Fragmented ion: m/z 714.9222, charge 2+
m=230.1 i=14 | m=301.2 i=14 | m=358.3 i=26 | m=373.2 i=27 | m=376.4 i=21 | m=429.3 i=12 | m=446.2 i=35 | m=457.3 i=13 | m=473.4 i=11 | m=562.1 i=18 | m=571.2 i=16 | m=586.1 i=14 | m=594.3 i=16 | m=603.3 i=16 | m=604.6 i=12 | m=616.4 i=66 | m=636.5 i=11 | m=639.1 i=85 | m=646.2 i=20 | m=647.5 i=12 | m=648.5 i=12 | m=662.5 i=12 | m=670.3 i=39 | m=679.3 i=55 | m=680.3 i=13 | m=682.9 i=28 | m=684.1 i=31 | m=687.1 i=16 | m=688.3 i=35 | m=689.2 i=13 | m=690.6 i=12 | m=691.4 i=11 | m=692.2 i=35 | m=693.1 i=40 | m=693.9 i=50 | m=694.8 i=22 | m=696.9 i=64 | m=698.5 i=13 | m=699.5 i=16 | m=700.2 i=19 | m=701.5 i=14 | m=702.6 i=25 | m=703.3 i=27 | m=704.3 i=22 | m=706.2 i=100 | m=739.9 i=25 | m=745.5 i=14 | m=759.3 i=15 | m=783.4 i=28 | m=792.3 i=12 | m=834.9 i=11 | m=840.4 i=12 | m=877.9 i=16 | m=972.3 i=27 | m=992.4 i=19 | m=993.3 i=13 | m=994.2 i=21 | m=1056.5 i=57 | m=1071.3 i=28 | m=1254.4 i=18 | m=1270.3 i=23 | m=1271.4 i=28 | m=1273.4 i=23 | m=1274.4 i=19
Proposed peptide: (+229.16)-QVNVLGTDVVR
Confidence: 0.99
Monoisotopic mass: 1427.8299 Da
Mass error: -0.0 ppm
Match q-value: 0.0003
Order not shown by the fragments: T7-D8, V9-R11
Fragment assignments:
m=230.1 i=14 [?] | m=301.2 i=14 [?] | m=358.3 i=26 [b1] | m=373.2 i=27 [y3] | m=376.4 i=21 [?] | m=429.3 i=12 [a2] | m=446.2 i=35 [?] | m=457.3 i=13 [b2] | m=473.4 i=11 [?] | m=562.1 i=18 [?] | m=571.2 i=16 [b3] | m=586.1 i=14 [?] | m=594.3 i=16 [?] | m=603.3 i=16 [?] | m=604.6 i=12 [?] | m=616.4 i=66 [?] | m=636.5 i=11 [?] | m=639.1 i=85 [?] | m=646.2 i=20 [y6] | m=647.5 i=12 [?] | m=648.5 i=12 [?] | m=662.5 i=12 [?] | m=670.3 i=39 [b4] | m=679.3 i=55 [?] | m=680.3 i=13 [?] | m=682.9 i=28 [?] | m=684.1 i=31 [?] | m=687.1 i=16 [?] | m=688.3 i=35 [?] | m=689.2 i=13 [?] | m=690.6 i=12 [?] | m=691.4 i=11 [?] | m=692.2 i=35 [?] | m=693.1 i=40 [?] | m=693.9 i=50 [?] | m=694.8 i=22 [?] | m=696.9 i=64 [?] | m=698.5 i=13 [?] | m=699.5 i=16 [?] | m=700.2 i=19 [?] | m=701.5 i=14 [?] | m=702.6 i=25 [?] | m=703.3 i=27 [?] | m=704.3 i=22 [?] | m=706.2 i=100 [prec-H2O^2+] | m=739.9 i=25 [?] | m=745.5 i=14 [?] | m=759.3 i=15 [y7] | m=783.4 i=28 [b5] | m=792.3 i=12 [?] | m=834.9 i=11 [?] | m=840.4 i=12 [b6] | m=877.9 i=16 [?] | m=972.3 i=27 [y9] | m=992.4 i=19 [?] | m=993.3 i=13 [?] | m=994.2 i=21 [?] | m=1056.5 i=57 [b8] | m=1071.3 i=28 [?] | m=1254.4 i=18 [?] | m=1270.3 i=23 [?] | m=1271.4 i=28 [?] | m=1273.4 i=23 [?] | m=1274.4 i=19 [?]

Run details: Sample organism: Homo sapiens. Protein cleavage by trypsin. Mass spectrometer: Orbitrap Fusion. Fragmentation method: CID. Fragment tolerance: 0.5 m/z.